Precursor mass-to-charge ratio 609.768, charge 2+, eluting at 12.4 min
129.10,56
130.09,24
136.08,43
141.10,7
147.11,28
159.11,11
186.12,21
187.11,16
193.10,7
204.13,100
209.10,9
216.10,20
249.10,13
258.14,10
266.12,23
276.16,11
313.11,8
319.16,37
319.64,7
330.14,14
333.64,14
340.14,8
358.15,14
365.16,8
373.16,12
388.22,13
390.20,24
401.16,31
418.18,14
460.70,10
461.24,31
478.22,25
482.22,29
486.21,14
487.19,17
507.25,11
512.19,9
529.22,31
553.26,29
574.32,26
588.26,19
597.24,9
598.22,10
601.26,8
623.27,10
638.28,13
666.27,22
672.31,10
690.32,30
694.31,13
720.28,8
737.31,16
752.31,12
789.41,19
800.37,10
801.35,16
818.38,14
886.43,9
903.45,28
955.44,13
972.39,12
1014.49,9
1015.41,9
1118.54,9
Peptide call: (+43.01)-GYHQHAYDGK
Probability: 0.99
Elemental formula: C53H71N17O17
Backbone bonds with an ion: 8 of 9
Source protein: HLA class I histocompatibility antigen, alpha chain F (HLA-F, P30511)
Location: 133-142
Taxon: Homo sapiens
Order not shown by the fragments: G1-Y2
Explained peaks:
129.10,56 y(1)-H2O+
130.09,24 y(1)-NH3+
136.08,43 imm(Y)
141.10,7 n/a
147.11,28 y(1)+
159.11,11 n/a
186.12,21 y(2)-H2O+
187.11,16 y(2)-NH3+
193.10,7 n/a
204.13,100 y(2)+
209.10,9 int(HA)
216.10,20 n/a
249.10,13 n/a
258.14,10 n/a
266.12,23 int(HQ)
276.16,11 n/a
313.11,8 n/a
319.16,37 y(3)+
319.64,7 n/a
330.14,14 n/a
333.64,14 b(5)++
340.14,8 n/a
358.15,14 n/a
365.16,8 n/a
373.16,12 a(3)+
388.22,13 n/a
390.20,24 n/a
401.16,31 b(3)+
418.18,14 n/a
460.70,10 n/a
461.24,31 n/a
478.22,25 y(8)++
482.22,29 y(4)+
486.21,14 n/a
487.19,17 int(HAYD)
507.25,11 n/a
512.19,9 b(4)-NH3+
529.22,31 b(4)+
553.26,29 y(5)+
574.32,26 n/a
588.26,19 n/a
597.24,9 n/a
598.22,10 n/a
601.26,8 precursor-NH3++
623.27,10 n/a
638.28,13 a(5)+
666.27,22 b(5)+
672.31,10 y(6)-H2O+
690.32,30 y(6)+
694.31,13 n/a
720.28,8 b(6)-NH3+
737.31,16 b(6)+
752.31,12 n/a
789.41,19 n/a
800.37,10 y(7)-H2O+
801.35,16 y(7)-NH3+
818.38,14 y(7)+
886.43,9 n/a
903.45,28 n/a
955.44,13 y(8)+
972.39,12 n/a
1014.49,9 n/a
1015.41,9 b(8)+
1118.54,9 n/a

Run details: organism=Homo sapiens. Recorded for this sample: clinical group: histologically normal; time: adult; material: CD4+ T cells; extract: basic reversed-phase peptide fractionation; method: basic reversed-phase fractionation, LTQ Orbitrap Elite; fraction: 06. Proteins were subjected to digestion with trypsin. Spectra were acquired by HCD fragmentation.